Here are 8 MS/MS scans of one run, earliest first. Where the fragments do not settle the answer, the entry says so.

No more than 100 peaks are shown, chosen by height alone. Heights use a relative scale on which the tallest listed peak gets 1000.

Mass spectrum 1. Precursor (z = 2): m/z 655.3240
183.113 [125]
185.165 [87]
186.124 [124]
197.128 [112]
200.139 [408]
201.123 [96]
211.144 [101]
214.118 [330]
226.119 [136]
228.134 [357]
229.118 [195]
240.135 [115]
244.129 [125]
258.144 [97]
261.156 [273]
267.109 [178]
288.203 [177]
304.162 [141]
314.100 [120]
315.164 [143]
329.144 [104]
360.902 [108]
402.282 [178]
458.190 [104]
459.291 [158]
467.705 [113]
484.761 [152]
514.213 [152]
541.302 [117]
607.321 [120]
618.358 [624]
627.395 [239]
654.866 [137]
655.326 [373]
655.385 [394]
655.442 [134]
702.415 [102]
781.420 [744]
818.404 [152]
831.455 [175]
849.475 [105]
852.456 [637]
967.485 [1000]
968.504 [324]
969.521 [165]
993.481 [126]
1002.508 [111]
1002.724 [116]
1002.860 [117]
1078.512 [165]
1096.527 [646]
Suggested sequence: GGVEDAYSEVKR (0.99)
Monoisotopic mass: 1308.6310 Da; Cleavages seen: 6 of 11
Labelled peaks: a3 (186.124) | internal VE-CO (201.123) | b3 (214.118) | internal VE (229.118) | y3 (402.282) | b5 (458.190) | y5 (618.358) | parent(2+) (655.326) | y6 (781.420) | y7 (852.456) | y8 (967.485) | y9-H2O (1078.512) | y9 (1096.527)

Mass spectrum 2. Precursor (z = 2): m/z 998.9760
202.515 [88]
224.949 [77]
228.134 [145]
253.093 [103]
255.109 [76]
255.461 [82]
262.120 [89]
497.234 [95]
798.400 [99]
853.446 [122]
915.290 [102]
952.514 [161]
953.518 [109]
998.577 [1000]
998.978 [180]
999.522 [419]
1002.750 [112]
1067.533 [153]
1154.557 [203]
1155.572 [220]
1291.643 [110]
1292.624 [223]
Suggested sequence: LNFSQDHSDVSSLYLDR selected as M+1 (0.90)
Monoisotopic mass: 1994.9334 Da; Cleavages seen: 6 of 16
Labelled peaks: b2 (228.134) | y7 (853.446) | y8 (952.514) | y8 iso1 (953.518) | y9 (1067.533) | y10 (1154.557) | y11 (1291.643)

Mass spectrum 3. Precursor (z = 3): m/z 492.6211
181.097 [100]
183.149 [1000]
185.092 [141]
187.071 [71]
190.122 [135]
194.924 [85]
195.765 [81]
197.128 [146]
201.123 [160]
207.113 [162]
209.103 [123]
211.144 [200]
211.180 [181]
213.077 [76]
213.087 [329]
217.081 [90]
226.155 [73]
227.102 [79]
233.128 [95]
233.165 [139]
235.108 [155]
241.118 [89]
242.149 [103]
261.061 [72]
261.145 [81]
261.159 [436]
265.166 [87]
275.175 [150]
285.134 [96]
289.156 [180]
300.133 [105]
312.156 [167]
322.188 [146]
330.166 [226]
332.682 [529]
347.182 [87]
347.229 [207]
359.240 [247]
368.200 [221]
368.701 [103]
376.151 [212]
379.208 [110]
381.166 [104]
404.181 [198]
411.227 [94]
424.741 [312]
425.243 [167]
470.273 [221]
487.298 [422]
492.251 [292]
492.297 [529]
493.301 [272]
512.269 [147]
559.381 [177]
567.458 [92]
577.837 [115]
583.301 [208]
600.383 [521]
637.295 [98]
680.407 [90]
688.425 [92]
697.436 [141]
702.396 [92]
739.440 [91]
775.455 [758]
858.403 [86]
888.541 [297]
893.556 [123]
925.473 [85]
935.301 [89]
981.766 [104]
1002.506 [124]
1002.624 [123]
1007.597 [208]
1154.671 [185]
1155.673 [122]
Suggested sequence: LAHFNIT[Dehydrated]PLQIAR (0.90)
Monoisotopic mass: 1474.8409 Da; Cleavages seen: 7 of 12
Labelled peaks: b3 (322.188) | y3 (359.240) | y4-NH3 (470.273) | y4 (487.298) | y10(2+) (577.837) | b5 (583.301) | y5 (600.383) | y6-NH3 (680.407) | y6 (697.436) | y8 (893.556) | y9 (1007.597) | y10 (1154.671) | y10 iso1 (1155.673)

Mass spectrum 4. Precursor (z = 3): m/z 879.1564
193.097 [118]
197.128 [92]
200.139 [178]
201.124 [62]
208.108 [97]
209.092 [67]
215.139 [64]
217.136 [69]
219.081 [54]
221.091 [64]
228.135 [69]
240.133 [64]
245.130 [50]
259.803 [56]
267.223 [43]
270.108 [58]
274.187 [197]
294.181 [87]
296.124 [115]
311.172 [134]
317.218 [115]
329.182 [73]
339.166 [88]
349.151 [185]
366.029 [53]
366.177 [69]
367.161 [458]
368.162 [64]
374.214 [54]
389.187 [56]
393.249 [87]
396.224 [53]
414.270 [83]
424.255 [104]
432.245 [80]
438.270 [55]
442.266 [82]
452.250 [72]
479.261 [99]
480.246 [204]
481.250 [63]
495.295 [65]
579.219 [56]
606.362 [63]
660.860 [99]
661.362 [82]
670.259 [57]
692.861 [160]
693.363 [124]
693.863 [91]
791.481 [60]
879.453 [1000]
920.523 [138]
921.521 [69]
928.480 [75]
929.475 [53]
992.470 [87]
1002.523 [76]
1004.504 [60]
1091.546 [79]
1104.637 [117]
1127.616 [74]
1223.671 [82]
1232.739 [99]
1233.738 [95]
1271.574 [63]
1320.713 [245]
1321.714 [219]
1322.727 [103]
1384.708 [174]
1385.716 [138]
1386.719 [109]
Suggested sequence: QPSALIAGVTIAKPPVVAAAM[Oxidation]AEDGIK selected as M+1 (0.60); else anything else (0.40)
Labelled peaks: b2-H2O (208.108) | b2-NH3 (209.092) | internal AGV (228.135) | internal PPV (294.181) | b3-NH3 (296.124) | y3 (317.218) | internal AGVT (329.182) | b4-H2O (366.177) | b4-NH3 (367.161) | b4-NH3 iso1 (368.162) | internal PPVV (393.249) | internal TIAK (414.270) | y4 (432.245) | internal PVVAA (438.270) | b5-H2O (479.261) | b5-NH3 (480.246) | b5-NH3 iso1 (481.250) | y14-CH4SO(2+) (660.860) | y14-CH4SO(2+) iso1 (661.362) | y14(2+) (692.861) | y14(2+) iso1 (693.363) | y14(2+) iso2 (693.863) | b10-H2O (920.523) | b10-H2O iso1 (921.521) | y10-CH4SO (928.480) | y10-CH4SO iso1 (929.475) | y10 (992.470) | y11 (1091.546) | b12-H2O (1104.637) | y13-CH4SO (1223.671) | b13-H2O (1232.739) | b13-H2O iso1 (1233.738) | y14-CH4SO (1320.713) | y14-CH4SO iso1 (1321.714) | y14-CH4SO iso2 (1322.727) | y14 (1384.708) | y14 iso1 (1385.716) | y14 iso2 (1386.719)

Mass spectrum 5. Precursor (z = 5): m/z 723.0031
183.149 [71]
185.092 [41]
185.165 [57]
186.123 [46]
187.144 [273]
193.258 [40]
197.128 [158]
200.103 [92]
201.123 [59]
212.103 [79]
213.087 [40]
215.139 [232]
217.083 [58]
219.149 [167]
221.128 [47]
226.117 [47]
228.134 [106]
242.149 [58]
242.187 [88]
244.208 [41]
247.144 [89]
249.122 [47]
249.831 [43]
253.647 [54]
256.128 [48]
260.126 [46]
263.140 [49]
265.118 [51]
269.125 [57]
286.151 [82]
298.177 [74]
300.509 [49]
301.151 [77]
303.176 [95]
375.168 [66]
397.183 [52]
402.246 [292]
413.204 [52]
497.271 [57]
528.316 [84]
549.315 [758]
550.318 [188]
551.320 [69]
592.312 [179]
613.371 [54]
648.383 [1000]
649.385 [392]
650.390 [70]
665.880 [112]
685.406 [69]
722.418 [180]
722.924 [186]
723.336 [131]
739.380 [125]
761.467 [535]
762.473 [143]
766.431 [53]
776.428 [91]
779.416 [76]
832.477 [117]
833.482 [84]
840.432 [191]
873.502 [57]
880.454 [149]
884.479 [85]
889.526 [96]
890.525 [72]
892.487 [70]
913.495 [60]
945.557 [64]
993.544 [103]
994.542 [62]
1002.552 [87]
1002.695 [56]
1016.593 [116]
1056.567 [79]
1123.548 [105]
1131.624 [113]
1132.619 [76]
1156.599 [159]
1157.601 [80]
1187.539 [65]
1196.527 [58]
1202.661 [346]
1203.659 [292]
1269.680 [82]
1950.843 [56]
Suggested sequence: LTTAQIHDIYLGKITNWKQVGGPNAQIVFVQR selected as M+2 (0.80); else LTTAQIHDIYLGKITN[Deamidated]WKQVGGPNAQIVFVQR selected as M+1 (0.05)
Labelled peaks, taking the likeliest candidate: internal GK (186.123) | a2 (187.144) | b2-H2O (197.128) | internal AQ (200.103) | internal PN (212.103) | b2 (215.139) | internal VF-CO (219.149) | internal QV (228.134) | internal QI (242.149) | internal KI (242.187) | internal VF (247.144) | internal GPN (269.125) | y2-NH3 (286.151) | b3-H2O (298.177) | internal TAQ (301.151) | y2 (303.176) | y3 (402.246) | b9(2+) (497.271) | y4 (549.315) | y4 iso1 (550.318) | y4 iso2 (551.320) | y5 (648.383) | y5 iso1 (649.385) | y5 iso2 (650.390) | y6 (761.467) | y6 iso1 (762.473) | b8 (880.454) | y7 (889.526) | y7 iso1 (890.525) | b9 (993.544) | b9 iso1 (994.542) | b10 (1156.599) | b10 iso1 (1157.601) | parent(3+) (1203.659) | b11 (1269.680)

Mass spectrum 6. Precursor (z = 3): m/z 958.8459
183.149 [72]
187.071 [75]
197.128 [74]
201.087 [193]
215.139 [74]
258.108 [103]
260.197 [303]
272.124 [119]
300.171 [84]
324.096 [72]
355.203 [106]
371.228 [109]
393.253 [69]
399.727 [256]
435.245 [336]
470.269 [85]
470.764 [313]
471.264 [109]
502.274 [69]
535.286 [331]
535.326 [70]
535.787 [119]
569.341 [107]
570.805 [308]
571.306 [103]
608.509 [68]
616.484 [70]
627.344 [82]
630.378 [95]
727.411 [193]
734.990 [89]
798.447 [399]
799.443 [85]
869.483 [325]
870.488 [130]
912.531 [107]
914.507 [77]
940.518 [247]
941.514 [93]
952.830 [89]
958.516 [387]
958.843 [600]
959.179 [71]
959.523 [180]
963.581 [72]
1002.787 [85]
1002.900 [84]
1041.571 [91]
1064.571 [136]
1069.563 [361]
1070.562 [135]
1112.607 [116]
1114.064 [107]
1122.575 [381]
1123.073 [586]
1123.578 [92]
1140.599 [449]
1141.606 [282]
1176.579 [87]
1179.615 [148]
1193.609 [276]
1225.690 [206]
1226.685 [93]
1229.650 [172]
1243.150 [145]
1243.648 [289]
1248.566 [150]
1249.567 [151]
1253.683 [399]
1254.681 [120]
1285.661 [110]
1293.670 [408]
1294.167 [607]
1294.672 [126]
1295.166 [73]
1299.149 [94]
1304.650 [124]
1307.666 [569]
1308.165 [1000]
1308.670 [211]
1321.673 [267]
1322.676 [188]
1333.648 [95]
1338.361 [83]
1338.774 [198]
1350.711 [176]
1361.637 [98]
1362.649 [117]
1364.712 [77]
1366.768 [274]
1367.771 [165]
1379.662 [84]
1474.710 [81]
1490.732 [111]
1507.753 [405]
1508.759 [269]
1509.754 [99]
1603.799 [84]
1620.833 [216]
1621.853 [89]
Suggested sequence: RIEAVTGAAAEALLWQEYRDLQEIK selected as M+1 (0.99)
Monoisotopic mass: 2872.5083 Da; Cleavages seen: 16 of 24
Labelled peaks: internal EA (201.087) | internal QE (258.108) | y2 (260.197) | internal AAE (272.124) | internal LW (300.171) | b7-H2O(2+) (355.203) | y3-H2O (371.228) | b8(2+) (399.727) | b9(2+) (435.245) | b4 (470.269) | b10(2+) (470.764) | b10(2+) iso1 (471.264) | b11(2+) (535.286) | b11(2+) iso1 (535.787) | b5 (569.341) | b12(2+) (570.805) | b12(2+) iso1 (571.306) | b13(2+) (627.344) | y5 (630.378) | b7 (727.411) | b8 (798.447) | b8 iso1 (799.443) | b9 (869.483) | b9 iso1 (870.488) | a10 (912.531) | b10 (940.518) | b10 iso1 (941.514) | parent-NH3(3+) (952.830) | parent(3+) (958.516) | parent(3+) iso1 (958.843) | parent(3+) iso2 (959.179) | a11 (1041.571) | y8 (1064.571) | b11 (1069.563) | b11 iso1 (1070.562) | a12 (1112.607) | b20-NH3(2+) (1114.064) | b20(2+) (1122.575) | b20(2+) iso1 (1123.073) | b20(2+) iso2 (1123.578) | b12 (1140.599) | b12 iso1 (1141.606) | y9-NH3 (1176.579) | y9 (1193.609) | a13 (1225.690) | a13 iso1 (1226.685) | b22(2+) (1243.150) | b22(2+) iso1 (1243.648) | b13 (1253.683) | b13 iso1 (1254.681) | y23-H2O(2+) (1293.670) | y23-H2O(2+) iso1 (1294.167) | y23-H2O(2+) iso2 (1294.672) | y23-H2O(2+) iso3 (1295.166) | b23-NH3(2+) (1299.149) | y10-NH3 (1304.650) | b23(2+) (1307.666) | b23(2+) iso1 (1308.165) | b23(2+) iso2 (1308.670) | y10 (1321.673) | y10 iso1 (1322.676) | a14 (1338.774) | b14 (1366.768) | b14 iso1 (1367.771) | y11-NH3 (1490.732) | y11 (1507.753) | y11 iso1 (1508.759) | y11 iso2 (1509.754) | y12-NH3 (1603.799) | y12 (1620.833)

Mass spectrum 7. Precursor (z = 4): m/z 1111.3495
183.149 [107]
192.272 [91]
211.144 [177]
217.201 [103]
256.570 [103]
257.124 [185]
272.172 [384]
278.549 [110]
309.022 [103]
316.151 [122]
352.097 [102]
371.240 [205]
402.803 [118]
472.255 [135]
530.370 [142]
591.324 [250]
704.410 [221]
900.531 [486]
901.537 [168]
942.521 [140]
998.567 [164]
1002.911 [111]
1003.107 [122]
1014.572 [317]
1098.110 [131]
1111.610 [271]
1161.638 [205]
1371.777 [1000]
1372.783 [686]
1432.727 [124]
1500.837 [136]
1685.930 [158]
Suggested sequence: KLPVPTM[Oxidation]SGRLELFSPILESFAQQAGQQPLFNPVLGYVPR selected as M+1 (0.85); else anything else (0.15)
Monoisotopic mass: 4440.3668 Da; Cleavages seen: 9 of 39
Labelled peaks: b4-NH3(2+) (211.144) | internal QQ (257.124) | y2 (272.172) | y3 (371.240) | internal PLFN (472.255) | y5 (591.324) | y6 (704.410) | y8 (900.531) | y8 iso1 (901.537) | b18(2+) (998.567) | y9 (1014.572) | y10 (1161.638) | y12 (1371.777) | y12 iso1 (1372.783)

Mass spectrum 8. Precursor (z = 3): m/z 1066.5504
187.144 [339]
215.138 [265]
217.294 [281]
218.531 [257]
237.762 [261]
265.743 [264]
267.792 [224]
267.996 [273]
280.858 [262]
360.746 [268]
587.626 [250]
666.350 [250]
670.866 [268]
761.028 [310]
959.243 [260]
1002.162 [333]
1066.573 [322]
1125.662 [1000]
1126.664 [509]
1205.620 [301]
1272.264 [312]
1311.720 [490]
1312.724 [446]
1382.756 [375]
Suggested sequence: TIDYGQAYTIISEVM[Oxidation]IAGEPAALIETLAAR selected as M+1 (0.50); else TIDYGQ[Deamidated]AYTIISEVM[Oxidation]IAGEPAALIETLAAR (0.10); else anything else (0.40)
Labelled peaks, taking the likeliest candidate: a2 (187.144) | b2 (215.138) | y11 (1125.662) | y11 iso1 (1126.664) | y13 (1311.720) | y13 iso1 (1312.724) | y14 (1382.756)

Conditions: The sample derives from Chlorobaculum tepidum TLS. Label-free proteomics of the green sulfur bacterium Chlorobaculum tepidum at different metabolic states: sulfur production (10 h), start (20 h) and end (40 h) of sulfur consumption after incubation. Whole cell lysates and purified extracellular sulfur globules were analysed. The sample: material: whole cell lysate; time: 40 hours post incubation. Proteins were digested with trypsin. The technique used to fragment the peptides was HCD.